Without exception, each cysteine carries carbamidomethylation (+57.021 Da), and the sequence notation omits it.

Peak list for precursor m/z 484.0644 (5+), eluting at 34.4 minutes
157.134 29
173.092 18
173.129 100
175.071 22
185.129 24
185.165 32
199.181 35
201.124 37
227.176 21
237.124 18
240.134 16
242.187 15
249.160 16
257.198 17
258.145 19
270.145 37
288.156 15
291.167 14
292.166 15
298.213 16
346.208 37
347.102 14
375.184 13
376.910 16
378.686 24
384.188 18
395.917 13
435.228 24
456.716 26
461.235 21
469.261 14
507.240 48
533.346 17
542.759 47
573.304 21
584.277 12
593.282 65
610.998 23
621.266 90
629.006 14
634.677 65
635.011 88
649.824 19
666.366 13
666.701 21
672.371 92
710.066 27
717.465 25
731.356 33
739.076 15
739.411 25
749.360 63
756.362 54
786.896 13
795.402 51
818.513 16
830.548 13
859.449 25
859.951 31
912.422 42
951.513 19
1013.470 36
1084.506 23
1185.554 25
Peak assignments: 346.208 is y3 | 461.235 is y4 | 621.266 is y5 | 749.360 is y6 | 375.184 is y6 2+ | 912.422 is y7 | 456.716 is y7 2+ | 1013.470 is y8 | 507.240 is y8 2+ | 1084.506 is y9 | 542.759 is y9 2+ | 1185.554 is y10 | 593.282 is y10 2+ | 649.824 is y11 2+ | 731.356 is y12 2+ | 795.402 is y13 2+ | 859.449 is y14 2+ | 573.304 is y14 3+ | 610.998 is y15 3+ | 951.513 is y16 2+ | 634.677 is y16 3+ | 672.371 is y17 3+ | 710.066 is y18 3+ | 739.076 is y19 3+ | 258.145 is y2-NH3 | 584.277 is y10-H2O 2+ | 786.896 is y13-NH3 2+ | 384.188 is b5-H2O | 157.134 is int. LA-CO | 173.092 is int. TA | 173.129 is int. SL-CO | 175.071 is int. SS | 185.129 is int. LA | 199.181 is int. LL-CO | 201.124 is int. SL | 227.176 is int. LL | 242.187 is int. IK | 257.198 is int. KK | 270.145 is int. SSL-H2O | 288.156 is int. SSL | 292.166 is int. KY | 298.213 is int. LLA | 347.102 is int. CDA | 533.346 is int. IKKY | 635.011 is y16 3+ iso1 | 739.411 is y19 3+ iso1 | 859.951 is y14 2+ iso1
Ranking:
1. GGSSLLAIKKYITATYKCDAQK | high, 99%
Mods: only the fixed ones
Elemental formula: C107H178N28O33S
Calculated mass: 2415.2832 Da
Error: +1.0 ppm
Cleavages seen: 17 of 21
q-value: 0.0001
Stretches of unproven order: G1-S3, A20-K22

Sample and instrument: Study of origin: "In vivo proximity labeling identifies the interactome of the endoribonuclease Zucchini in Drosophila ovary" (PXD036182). The sample derives from Drosophila melanogaster. Conditions of this sample: material: ovary; genotype: transgenic Zucchini-TurboID; treatment: bait: Zucchini-TurboID; extract: streptavidin-enriched biotinylated peptides. Protease for the digest: trypsin. Spectra from Orbitrap Eclipse, fragmentation method HCD.